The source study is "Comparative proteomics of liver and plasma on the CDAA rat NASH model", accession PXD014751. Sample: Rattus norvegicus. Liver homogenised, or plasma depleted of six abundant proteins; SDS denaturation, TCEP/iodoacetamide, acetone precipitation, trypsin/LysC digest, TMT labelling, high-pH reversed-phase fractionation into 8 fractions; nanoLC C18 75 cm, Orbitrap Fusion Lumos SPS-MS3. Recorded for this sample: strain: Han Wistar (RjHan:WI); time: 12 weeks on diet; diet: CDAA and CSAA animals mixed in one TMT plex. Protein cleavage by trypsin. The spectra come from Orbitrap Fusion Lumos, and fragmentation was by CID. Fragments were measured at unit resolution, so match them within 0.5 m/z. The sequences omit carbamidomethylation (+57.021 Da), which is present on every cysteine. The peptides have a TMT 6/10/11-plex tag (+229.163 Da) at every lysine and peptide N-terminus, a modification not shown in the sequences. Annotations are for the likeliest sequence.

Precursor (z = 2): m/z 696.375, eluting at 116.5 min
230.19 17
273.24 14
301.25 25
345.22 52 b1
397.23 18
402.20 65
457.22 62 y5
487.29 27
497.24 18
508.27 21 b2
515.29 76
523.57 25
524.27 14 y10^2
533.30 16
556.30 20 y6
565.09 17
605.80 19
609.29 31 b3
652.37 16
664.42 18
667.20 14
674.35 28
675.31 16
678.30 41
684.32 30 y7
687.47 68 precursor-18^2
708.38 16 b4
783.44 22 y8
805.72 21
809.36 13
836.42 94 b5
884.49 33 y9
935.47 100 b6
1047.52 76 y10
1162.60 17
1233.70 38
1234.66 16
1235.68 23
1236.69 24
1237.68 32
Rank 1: DYTVQVPGAGR [99%]
Calculated monoisotopic mass: 1390.7408 Da
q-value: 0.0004
Measured neutral mass: 1390.735 Da
Residues the ladder does not order: P7-R11